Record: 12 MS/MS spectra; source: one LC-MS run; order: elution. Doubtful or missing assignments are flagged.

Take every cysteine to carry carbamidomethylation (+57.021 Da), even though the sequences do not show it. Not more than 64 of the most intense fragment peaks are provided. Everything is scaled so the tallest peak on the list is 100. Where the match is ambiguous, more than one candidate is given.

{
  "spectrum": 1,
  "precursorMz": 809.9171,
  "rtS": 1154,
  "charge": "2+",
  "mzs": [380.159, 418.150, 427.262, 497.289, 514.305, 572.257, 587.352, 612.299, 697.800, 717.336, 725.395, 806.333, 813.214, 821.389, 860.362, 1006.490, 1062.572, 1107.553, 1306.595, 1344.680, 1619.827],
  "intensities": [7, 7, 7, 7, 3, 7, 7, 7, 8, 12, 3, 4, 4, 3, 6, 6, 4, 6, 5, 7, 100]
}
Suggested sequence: KIANSVTEGSDEIQK - 90%
Modified residues: none | Order not fixed by the main ion series: K1-A3, V6-I13, Q14-K15
Peaks accounted for: 427.262 -> b4; 1344.680 -> b13; 1306.595 -> y12; 514.305 -> b5

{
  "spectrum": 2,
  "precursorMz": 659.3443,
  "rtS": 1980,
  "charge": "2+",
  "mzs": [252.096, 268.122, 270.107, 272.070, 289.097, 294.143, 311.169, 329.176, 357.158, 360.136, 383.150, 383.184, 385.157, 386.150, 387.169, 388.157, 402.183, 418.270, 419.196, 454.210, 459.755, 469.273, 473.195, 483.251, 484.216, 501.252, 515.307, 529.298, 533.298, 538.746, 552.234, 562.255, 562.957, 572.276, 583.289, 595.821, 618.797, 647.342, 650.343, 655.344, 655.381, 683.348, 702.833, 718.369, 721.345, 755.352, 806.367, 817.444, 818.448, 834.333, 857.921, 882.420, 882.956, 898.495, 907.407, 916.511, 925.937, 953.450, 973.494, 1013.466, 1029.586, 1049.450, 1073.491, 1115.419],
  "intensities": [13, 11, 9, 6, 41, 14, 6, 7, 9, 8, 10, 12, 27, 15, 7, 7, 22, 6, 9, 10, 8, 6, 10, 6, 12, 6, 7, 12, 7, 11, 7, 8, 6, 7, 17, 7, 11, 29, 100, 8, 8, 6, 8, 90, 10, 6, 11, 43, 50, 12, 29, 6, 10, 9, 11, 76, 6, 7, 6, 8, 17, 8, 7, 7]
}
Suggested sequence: QCIVVANDATVK - 99%
Modified residues: only the fixed ones | Order not fixed by the main ion series: Q1-C2, A9-K12
Peaks accounted for: 650.343 -> prec-H2O++; 718.369 -> y7; 916.511 -> y9; 817.444 -> y8; 289.097 -> b2; 647.342 -> y6; 385.157 -> b3-NH3; 402.183 -> b3; 583.289 -> b5-NH3; 1029.586 -> y10; 484.216 -> b4-NH3; 898.495 -> y9-H2O; 953.450 -> b9-H2O; 515.307 -> y10++; 533.298 -> y5; 418.270 -> y4; 882.420 -> b8-H2O; 272.070 -> b2-NH3; 501.252 -> b4

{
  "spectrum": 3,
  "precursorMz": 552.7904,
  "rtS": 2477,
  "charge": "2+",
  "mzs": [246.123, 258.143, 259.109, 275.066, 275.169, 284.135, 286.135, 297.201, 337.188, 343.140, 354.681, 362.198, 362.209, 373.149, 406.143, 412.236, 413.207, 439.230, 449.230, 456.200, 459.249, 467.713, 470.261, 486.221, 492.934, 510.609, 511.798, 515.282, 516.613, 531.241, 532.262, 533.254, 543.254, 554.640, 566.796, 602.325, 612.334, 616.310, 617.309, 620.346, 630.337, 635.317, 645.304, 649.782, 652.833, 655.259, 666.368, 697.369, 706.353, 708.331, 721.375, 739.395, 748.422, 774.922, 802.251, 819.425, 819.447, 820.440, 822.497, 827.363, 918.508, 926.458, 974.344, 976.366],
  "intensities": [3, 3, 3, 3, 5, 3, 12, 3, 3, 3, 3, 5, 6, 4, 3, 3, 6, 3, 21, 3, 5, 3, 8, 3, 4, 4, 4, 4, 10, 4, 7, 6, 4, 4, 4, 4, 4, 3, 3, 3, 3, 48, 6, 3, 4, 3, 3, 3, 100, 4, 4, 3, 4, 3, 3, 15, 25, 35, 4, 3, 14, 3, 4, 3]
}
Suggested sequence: GEVIAWSSAGK - 99%
Modified residues: none | Taxon: Flavobacterium johnsoniae | Order not fixed by the main ion series: G1-E2, A9-K11
Peaks accounted for: 706.353 -> y7; 635.317 -> y6; 449.230 -> y5; 819.425 -> y8; 918.508 -> y9; 286.135 -> b3; 470.261 -> b5; 362.209 -> y4; 275.169 -> y3; 515.282 -> y10-H2O++; 617.309 -> y6-H2O; 258.143 -> a3

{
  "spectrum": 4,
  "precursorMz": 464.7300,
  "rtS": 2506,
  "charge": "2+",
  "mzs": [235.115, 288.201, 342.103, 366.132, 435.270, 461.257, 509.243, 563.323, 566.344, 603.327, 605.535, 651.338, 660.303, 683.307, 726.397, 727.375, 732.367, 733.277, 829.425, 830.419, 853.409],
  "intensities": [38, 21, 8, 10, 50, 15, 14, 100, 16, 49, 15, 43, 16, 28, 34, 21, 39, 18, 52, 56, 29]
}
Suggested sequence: SDYQFLR - 99%
Modified residues: none | Taxon: Flavobacterium johnsoniae | Order not fixed by the main ion series: S1-D2, L6-R7
Peaks accounted for: 563.323 -> y4; 435.270 -> y3; 726.397 -> y5; 288.201 -> y2; 366.132 -> b3

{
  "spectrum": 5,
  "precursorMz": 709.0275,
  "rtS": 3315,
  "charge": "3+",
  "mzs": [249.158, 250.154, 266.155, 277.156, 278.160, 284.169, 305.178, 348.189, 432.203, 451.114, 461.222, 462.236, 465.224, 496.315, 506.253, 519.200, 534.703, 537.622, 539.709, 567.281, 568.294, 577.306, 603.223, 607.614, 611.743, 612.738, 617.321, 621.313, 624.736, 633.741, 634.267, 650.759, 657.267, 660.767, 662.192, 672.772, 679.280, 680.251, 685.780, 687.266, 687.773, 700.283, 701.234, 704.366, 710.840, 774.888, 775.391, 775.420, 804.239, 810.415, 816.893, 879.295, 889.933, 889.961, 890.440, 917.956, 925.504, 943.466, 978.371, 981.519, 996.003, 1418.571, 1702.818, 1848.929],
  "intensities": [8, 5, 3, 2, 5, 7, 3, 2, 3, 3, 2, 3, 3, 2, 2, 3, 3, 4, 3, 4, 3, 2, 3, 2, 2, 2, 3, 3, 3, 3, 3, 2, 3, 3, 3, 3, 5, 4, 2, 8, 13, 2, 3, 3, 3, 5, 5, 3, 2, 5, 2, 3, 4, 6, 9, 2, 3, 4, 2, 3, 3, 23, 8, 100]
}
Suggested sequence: YIAGTAPDATRYYGELVHK - 90%
Modified residues: none | Order not fixed by the main ion series: G4-T5, P7-E15, L16-V17, H18-K19
Peaks accounted for: 1848.929 -> y17; 249.158 -> a2; 284.169 -> y2; 775.391 -> y13++ 13C; 810.415 -> y14++; 774.888 -> y13++; 943.466 -> b10-H2O; 981.519 -> y18++; 506.253 -> b5; 577.306 -> b6; 348.189 -> b3; 277.156 -> b2; 496.315 -> y4

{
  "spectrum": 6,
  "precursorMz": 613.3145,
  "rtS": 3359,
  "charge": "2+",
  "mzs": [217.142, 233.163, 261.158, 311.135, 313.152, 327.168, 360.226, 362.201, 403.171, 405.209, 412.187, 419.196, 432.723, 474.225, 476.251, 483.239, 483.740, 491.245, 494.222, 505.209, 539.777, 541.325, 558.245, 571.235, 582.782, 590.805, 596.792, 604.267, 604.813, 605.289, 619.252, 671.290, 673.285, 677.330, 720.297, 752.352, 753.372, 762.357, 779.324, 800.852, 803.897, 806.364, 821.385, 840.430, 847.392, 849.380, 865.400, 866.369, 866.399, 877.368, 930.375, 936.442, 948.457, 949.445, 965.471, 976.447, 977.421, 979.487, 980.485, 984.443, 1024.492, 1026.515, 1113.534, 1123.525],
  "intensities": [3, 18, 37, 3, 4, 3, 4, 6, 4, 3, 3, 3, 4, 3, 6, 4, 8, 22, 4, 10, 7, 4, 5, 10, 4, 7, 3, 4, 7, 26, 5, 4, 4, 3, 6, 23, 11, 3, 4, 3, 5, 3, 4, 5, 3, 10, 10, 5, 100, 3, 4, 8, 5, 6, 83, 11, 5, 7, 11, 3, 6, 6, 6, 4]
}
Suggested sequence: LFVNFNENTK - 99%
Modified residues: none | Taxon: Flavobacterium johnsoniae | Order not fixed by the main ion series: L1-F2, N8-K10
Peaks accounted for: 866.399 -> y7; 965.471 -> y8; 261.158 -> b2; 605.289 -> y5; 752.352 -> y6; 491.245 -> y4; 233.163 -> a2; 849.380 -> y7-NH3; 604.813 -> prec-NH3++; 362.201 -> y3; 948.457 -> y8-NH3; 360.226 -> b3; 483.239 -> y8++; 474.225 -> y4-NH3; 847.392 -> b7-NH3

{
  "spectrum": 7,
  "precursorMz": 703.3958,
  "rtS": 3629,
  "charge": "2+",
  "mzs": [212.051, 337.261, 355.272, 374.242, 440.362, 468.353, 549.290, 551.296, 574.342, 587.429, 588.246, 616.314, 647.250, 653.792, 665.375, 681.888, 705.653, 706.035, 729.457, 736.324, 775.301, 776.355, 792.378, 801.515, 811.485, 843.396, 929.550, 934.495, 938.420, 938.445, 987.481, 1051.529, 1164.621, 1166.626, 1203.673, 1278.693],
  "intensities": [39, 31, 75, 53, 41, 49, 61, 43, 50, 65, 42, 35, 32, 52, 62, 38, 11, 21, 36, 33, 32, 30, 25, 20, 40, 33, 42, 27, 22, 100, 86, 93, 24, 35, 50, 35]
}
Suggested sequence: KIILFNGEMGVGK - 90%
Modified residues: none | Order not fixed by the main ion series: K1-I2, F5-N6, G7-K13
Peaks accounted for: 938.445 -> y9; 1051.529 -> y10; 355.272 -> b3; 468.353 -> b4; 440.362 -> a4; 729.457 -> b6; 337.261 -> b3-H2O; 1164.621 -> y11

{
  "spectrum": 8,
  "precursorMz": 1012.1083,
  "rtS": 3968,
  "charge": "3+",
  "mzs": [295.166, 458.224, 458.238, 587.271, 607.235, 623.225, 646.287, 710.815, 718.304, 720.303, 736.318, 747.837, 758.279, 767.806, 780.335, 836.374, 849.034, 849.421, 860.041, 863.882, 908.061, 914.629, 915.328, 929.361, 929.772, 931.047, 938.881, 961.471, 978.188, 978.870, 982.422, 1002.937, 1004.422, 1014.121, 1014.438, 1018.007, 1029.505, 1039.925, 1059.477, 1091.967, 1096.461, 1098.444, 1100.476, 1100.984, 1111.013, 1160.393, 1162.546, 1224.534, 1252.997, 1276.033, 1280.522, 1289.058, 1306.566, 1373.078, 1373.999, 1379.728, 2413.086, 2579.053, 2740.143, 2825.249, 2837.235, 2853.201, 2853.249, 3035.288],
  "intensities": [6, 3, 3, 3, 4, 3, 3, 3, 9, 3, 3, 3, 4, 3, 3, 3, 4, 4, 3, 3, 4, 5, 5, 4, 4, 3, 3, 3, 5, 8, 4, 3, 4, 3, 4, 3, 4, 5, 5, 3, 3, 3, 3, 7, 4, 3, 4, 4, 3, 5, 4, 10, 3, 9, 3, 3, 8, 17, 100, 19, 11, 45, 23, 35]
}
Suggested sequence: EYDNTIVGSKDDYNEMMANKEEYIY - 90%
Modified residues: none | Taxon: Flavobacterium johnsoniae | Order not fixed by the main ion series: E1-T5, G8-N14, A18-E21
Peaks accounted for: 2740.143 -> b23; 2853.201 -> b24; 2825.249 -> a24; 1289.058 -> b22++; 718.304 -> b6-H2O; 1100.984 -> y18++ 13C; 295.166 -> y2; 1280.522 -> b22-NH3++; 1029.505 -> y8; 1224.534 -> b21++; 929.361 -> b16-NH3++; 458.224 -> y3; 1091.967 -> y18-NH3++; 736.318 -> b6; 623.225 -> b5; 710.815 -> y11++; 1100.476 -> y18++; 587.271 -> y4; 646.287 -> y10++

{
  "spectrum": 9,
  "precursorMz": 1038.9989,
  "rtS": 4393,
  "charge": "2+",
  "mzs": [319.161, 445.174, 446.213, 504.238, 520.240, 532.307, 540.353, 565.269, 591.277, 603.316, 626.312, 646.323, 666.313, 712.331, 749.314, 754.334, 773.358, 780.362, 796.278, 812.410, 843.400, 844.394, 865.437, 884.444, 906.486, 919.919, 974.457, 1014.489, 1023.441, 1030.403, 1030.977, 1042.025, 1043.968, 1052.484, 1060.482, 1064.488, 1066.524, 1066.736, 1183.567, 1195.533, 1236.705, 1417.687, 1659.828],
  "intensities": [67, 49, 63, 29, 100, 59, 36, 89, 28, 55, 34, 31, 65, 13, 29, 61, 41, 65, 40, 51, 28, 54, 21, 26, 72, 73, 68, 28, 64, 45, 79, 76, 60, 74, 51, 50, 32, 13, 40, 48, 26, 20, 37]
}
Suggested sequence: TTSQFVFAMGLNNTM[Oxidation]VDGK - 90%
Modified residues: oxidation on M15 | Taxon: Flavobacterium johnsoniae | Order not fixed by the main ion series: T1-F5, V6-A8, T14-V16, D17-K19
Peaks accounted for: 565.269 -> b5; 1052.484 -> b10-H2O; 319.161 -> y3; 666.313 -> y6; 780.362 -> y7; 1064.488 -> y10; 1195.533 -> y11; 1183.567 -> b11; 646.323 -> b6-H2O; 504.238 -> y9++

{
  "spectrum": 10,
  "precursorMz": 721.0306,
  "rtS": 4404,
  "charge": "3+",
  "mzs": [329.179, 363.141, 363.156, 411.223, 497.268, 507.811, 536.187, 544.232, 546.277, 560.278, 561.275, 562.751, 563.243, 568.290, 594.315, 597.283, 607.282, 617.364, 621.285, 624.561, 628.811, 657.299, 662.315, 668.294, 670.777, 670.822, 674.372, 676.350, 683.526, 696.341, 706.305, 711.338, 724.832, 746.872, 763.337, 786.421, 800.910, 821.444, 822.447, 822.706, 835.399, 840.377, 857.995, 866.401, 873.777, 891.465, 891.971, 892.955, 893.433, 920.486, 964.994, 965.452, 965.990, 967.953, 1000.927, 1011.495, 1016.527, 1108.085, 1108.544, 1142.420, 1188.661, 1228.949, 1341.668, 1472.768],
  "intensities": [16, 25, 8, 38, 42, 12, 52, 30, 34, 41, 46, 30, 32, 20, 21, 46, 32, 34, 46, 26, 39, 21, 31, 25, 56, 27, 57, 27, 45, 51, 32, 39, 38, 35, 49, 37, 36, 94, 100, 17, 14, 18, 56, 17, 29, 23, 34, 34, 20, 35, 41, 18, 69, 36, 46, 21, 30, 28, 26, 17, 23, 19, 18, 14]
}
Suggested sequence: MTFPDVHQDAVVFGANALTK - 90%
Modified residues: none | Order not fixed by the main ion series: M1-T2, P4-V11, A15-K20
Peaks accounted for: 822.447 -> y8 13C; 821.444 -> y8; 674.372 -> y7; 621.285 -> b11++; 964.994 -> y18++; 411.223 -> y8++; 617.364 -> y6; 891.971 -> y17++ 13C; 563.243 -> b10-NH3++; 662.315 -> b12-NH3++; 562.751 -> b10-H2O++; 670.822 -> b12++; 891.465 -> y17++; 594.315 -> y12-H2O++; 329.179 -> y7-NH3++

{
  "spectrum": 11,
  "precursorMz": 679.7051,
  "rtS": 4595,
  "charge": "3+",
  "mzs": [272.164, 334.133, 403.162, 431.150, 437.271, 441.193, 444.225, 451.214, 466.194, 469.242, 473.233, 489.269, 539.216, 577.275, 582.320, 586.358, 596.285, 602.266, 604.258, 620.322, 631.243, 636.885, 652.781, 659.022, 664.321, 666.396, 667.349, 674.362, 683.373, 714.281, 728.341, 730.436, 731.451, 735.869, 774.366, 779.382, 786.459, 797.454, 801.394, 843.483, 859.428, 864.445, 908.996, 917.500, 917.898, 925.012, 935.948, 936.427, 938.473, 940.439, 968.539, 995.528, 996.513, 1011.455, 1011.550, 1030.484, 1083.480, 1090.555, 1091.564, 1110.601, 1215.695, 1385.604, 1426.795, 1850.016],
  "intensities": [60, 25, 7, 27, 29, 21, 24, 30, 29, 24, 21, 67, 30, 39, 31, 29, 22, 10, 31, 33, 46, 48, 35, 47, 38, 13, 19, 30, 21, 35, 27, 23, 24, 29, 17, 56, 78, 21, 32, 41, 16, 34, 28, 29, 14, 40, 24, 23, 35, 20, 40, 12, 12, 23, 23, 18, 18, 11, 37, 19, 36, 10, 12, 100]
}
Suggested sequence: TSYNATQTVEIVLKDLNK - 90%
Modified residues: none | Taxon: Flavobacterium johnsoniae | Order not fixed by the main ion series: A5-V12, L13-K14, D15-K18
Peaks accounted for: 786.459 -> y14++; 489.269 -> y4; 843.483 -> y15++; 968.539 -> y17++; 925.012 -> y16++; 466.194 -> b4; 730.436 -> y6

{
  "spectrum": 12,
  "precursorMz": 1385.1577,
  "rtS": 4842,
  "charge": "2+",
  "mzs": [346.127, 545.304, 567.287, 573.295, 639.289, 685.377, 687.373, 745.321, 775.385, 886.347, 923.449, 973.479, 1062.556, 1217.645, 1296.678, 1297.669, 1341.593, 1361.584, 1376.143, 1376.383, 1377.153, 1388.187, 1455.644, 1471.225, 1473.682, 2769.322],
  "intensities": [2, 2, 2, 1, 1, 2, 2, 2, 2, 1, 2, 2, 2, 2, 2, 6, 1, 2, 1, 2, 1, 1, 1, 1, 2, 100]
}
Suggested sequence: TDELILDGDGDSEIPLYQDIYAWK - 60%
Peaks accounted for: 2769.322 -> prec; 1296.678 -> y10; 567.287 -> y4; 685.377 -> b6; 923.449 -> y7; 346.127 -> b3; 1473.682 -> b14; 1455.644 -> b14-H2O; 1376.143 -> prec-H2O++

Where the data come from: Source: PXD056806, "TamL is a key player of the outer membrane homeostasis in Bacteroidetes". Sample source (organism): Flavobacterium johnsoniae. The sample: medium: CYE medium. The protease used was trypsin. The experiment used timsTOF Pro as its mass spectrometer.